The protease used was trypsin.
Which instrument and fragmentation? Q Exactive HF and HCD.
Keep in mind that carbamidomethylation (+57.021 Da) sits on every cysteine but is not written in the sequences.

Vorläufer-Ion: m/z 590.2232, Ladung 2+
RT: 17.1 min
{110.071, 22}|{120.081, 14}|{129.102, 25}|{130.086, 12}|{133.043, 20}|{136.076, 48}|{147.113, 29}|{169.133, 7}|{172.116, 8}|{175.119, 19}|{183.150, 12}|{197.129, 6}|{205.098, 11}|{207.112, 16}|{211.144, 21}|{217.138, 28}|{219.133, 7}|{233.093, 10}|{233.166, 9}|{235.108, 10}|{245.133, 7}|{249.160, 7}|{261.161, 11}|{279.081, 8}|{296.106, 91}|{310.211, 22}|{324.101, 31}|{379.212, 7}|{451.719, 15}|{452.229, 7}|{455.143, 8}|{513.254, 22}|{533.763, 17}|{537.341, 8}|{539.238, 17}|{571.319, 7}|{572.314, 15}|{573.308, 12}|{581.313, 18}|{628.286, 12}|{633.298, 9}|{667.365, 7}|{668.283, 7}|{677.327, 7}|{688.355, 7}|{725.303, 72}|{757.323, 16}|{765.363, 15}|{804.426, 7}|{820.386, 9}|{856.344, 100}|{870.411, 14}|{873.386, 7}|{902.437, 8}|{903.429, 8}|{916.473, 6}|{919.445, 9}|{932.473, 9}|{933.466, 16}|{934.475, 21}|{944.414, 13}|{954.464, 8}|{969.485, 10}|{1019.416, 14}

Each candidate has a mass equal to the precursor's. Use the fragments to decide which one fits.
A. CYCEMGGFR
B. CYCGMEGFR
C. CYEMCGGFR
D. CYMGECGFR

The peptide is CYMGECGFR (D). Matching b and y ions: 5 for A, 5 for B, 5 for C and 9 for D.

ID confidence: 0.99
Labelled peaks:
y(1) 175.119
y(3) 379.212
y(4) 539.238
y(5) 668.283
y(6) 725.303
y(7) 856.344
y(8) 1019.416
b(2) 324.101
b(3) 455.143
a(1) 133.043
a(2) 296.106
GF internal 205.098
immonium F 120.081
immonium Y 136.076